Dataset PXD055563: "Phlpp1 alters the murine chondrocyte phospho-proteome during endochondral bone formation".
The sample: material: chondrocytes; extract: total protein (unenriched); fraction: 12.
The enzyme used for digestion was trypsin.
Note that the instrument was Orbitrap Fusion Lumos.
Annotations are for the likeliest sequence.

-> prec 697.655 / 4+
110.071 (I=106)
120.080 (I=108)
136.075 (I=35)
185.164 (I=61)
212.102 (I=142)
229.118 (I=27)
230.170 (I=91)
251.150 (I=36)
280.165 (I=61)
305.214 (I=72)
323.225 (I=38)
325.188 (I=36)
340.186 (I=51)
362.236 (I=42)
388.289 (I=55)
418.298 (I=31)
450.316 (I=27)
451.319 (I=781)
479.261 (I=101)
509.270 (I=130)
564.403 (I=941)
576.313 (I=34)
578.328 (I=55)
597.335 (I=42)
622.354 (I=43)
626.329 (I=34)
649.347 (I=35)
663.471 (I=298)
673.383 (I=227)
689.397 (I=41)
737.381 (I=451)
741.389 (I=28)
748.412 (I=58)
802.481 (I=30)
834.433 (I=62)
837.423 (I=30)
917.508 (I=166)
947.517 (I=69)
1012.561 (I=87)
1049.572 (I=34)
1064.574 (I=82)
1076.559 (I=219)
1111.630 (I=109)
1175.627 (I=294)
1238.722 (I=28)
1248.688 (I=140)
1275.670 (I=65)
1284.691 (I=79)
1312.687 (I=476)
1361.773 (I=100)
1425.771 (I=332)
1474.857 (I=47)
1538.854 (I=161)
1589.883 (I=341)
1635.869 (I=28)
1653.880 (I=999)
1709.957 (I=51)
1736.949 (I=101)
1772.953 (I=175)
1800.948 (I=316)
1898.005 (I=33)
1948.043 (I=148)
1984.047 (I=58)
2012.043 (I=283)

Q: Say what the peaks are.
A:
| m/z | ion |
|---|---|
| 451.319 | y1 |
| 564.403 | y2 |
| 663.471 | y3 |
| 362.236 | b1 |
| 509.270 | b2 |
| 622.354 | b3 |
| 737.381 | b4 |
| 834.433 | b5 |
| 947.517 | b6 |
| 1076.559 | b7 |
| 1175.627 | b8 |
| 1312.687 | b9 |
| 1425.771 | b10 |
| 1538.854 | b11 |
| 1653.880 | b12 |
| 1800.948 | b13 |
| 1898.005 | b14 |
| 2012.043 | b15 |
| 673.383 | b4-CH4SO |
| 1012.561 | b7-CH4SO |
| 1111.630 | b8-CH4SO |
| 1248.688 | b9-CH4SO |
| 1361.773 | b10-CH4SO |
| 1474.857 | b11-CH4SO |
| 1589.883 | b12-CH4SO |
| 1635.869 | b12-H2O |
| 1736.949 | b13-CH4SO |
| 1948.043 | b15-CH4SO |
| 1284.691 | a9 |
| 1772.953 | a13 |
| 1984.047 | a15 |
| 212.102 | int. PN |
| 229.118 | int. LD |
| 251.150 | int. HL |
| 325.188 | int. PNI |
| 340.186 | int. PLE |
| 479.261 | int. LEVH |
| 576.313 | int. PLEVH |
| 689.397 | int. PLEVHL |
| 110.071 | immonium H |
| 120.080 | immonium F |
| 305.214 | whole tag |

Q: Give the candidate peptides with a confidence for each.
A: (+304.21)-GM(+15.99)LDPLEVHLLDFPNIVIK(+304.21), 0.99

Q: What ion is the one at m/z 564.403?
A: m/z 564.403 is due to y2, that is, the last 2 residues (IK), charge 1+.

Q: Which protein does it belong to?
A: Pre-mRNA-processing-splicing factor 8 (Prpf8, Q99PV0), residues 1867 to 1885.